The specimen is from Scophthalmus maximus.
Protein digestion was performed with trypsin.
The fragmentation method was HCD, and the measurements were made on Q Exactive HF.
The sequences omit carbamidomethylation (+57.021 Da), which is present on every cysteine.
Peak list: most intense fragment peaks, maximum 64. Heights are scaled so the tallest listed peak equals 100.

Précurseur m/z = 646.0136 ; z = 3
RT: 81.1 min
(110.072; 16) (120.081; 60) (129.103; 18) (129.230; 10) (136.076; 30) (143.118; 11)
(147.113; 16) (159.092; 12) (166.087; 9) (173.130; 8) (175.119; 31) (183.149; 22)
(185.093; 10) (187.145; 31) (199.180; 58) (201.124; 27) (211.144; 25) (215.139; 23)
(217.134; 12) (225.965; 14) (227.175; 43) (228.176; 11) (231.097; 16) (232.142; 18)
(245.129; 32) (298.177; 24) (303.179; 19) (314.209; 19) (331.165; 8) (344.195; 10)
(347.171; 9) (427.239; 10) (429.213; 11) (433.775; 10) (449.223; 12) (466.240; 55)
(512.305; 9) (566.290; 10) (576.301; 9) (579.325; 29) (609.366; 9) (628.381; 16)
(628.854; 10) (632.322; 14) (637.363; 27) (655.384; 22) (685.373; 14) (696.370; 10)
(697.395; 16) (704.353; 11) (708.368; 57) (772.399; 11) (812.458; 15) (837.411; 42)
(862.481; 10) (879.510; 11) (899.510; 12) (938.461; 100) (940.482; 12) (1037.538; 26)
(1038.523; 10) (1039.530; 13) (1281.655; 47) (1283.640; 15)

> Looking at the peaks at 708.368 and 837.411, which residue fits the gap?
That is a gap of 129.043, so it matches glutamate (E) (residue mass 129.043).

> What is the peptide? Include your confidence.
  LLSPLMPFVTEELYQR - 0.99

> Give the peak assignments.
y1 (175.119); y2 (303.179); y3 (466.240); y4 (579.325); y5 (708.368); y6 (837.411); y7 (938.461); y8 (1037.538); y10 (1281.655); b2 (227.175); b3 (314.209); b6 (655.384); b8 (899.510); y10-H2O 2+ (632.322); a2 (199.180); int. LS-CO (173.130); int. PL-CO (183.149); int. SP (185.093); int. LS (201.124); int. PL (211.144); int. PF-CO (217.134); int. TE (231.097); int. PF (245.129); int. LSP (298.177); int. PFV (344.195); int. PLMPFV (685.373); imm(F) (120.081); imm(Y) (136.076); b2 M+1 (228.176)

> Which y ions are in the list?
y1, y2, y3, y4, y5, y6, y7, y8 and y10.

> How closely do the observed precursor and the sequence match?
The mass error is +0.7 ppm, as the calculated m/z is 646.0131.